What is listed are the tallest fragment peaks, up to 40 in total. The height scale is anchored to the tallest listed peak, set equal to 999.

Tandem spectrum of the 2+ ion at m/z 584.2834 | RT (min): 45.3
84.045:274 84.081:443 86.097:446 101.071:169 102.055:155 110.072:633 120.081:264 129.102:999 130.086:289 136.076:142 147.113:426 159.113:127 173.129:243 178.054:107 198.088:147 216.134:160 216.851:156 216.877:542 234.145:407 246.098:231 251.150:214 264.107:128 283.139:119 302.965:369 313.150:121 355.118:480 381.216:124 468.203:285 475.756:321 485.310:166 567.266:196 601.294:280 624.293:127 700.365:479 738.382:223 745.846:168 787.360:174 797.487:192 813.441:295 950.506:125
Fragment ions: y1 +K 147.113 | y2 +S 234.145 | y3 +F 381.216 | y5 +GY 601.294 | y6 +V 700.365 | y7 +L 813.441 | y8 +H 950.506 | y8^2 475.756 | b3 +GC(cam)H 355.118 | b4 +L 468.203 | b5 +V 567.266 | b6 +G 624.293 | b7 +Y 787.360 | y1-18 129.102 | y1-17 130.086 | y2-18 216.134 | HL internal 251.150 | Imm-K-17 84.081 | Imm-L/I 86.097 | Imm-H 110.072 | Imm-F 120.081 | Imm-Y 136.076
Best match: GC(cam)HLVGYFSK
Est. probability: 0.99
Lower-ranked matches: none
Precursor error: -1.7 ppm | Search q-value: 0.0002 | Residues whose order the peaks leave open: G1-C2

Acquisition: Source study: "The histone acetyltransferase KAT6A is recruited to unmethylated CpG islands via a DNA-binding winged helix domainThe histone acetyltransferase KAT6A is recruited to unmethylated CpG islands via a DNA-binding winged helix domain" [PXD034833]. The biological material was derived from Homo sapiens. Sample details: strain: HEK293; material: cells; extract: FLAG immunoprecipitation. The proteins had been digested by trypsin. The measurements used Q Exactive HF as the mass spectrometer and HCD for fragmentation.